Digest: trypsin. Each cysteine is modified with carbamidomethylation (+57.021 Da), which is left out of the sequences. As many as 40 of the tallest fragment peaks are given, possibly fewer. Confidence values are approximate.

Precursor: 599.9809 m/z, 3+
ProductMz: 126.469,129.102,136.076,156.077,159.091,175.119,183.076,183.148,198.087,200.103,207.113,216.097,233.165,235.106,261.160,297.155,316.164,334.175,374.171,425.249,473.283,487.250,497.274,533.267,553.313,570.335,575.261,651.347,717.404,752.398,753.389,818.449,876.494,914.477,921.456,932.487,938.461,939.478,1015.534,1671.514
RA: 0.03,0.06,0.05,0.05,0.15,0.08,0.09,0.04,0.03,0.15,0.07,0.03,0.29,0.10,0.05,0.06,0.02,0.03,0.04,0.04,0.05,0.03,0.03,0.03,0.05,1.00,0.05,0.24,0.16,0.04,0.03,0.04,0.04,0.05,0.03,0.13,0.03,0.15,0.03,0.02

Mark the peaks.
* 175.119 = y1 +R
* 473.283 = y4 +AQV
* 570.335 = y5 +P
* 717.404 = y6 +F
* 818.449 = y7 +T
* 932.487 = y8 +N
* 200.103 = b2 +AQ
* 533.267 = b5 +SFV
* 553.313 = y5-17
* 914.477 = y8-18
* 183.076 = b2-17
* 198.087 = internal QS-18
* 207.113 = internal SF-28
* 216.097 = internal QS
* 235.106 = internal SF
* 297.155 = internal PAQ
* 316.164 = internal FPA
* 334.175 = internal SFV

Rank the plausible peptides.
{"AQSFVSFVNTFPAQVR": "99%"}

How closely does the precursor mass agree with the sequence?
We calculate m/z 599.9809, so the error is -0.1 ppm.